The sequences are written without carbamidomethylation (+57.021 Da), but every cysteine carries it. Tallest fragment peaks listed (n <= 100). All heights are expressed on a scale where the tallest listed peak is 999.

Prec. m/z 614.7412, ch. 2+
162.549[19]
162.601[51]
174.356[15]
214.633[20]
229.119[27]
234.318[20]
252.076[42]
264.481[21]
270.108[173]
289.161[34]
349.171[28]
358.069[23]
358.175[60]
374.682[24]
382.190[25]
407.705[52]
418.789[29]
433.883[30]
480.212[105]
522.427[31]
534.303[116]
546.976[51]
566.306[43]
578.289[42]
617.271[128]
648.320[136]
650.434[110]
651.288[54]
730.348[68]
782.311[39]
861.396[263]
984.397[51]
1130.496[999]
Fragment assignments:
y7: 861.396
b3-98: 270.108
y5: 617.271
y4: 480.212
y6: 730.348
b6-98: 651.288
b9-98: 984.397
y3: 349.171
int MLH: 382.190
Candidates: {"S[Phospho]AEMLHMSDK": "confident"}
Chemical formula: C46H78N13O20PS2
Precursor error: +1.1 ppm
Matched intensity: 31%
Cleavages seen: 5 of 9
Precursor neutral mass: 1227.468 Da
Residues whose order the peaks leave open: S1-E3, S8-K10

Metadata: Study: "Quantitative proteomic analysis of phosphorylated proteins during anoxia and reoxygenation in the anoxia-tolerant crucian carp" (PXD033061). Source organism: Carassius carassius. Sample conditions: material: brain; extract: phosphopeptides (TiO2 enrichment). Proteins were digested with trypsin. MS instrument: Q Exactive.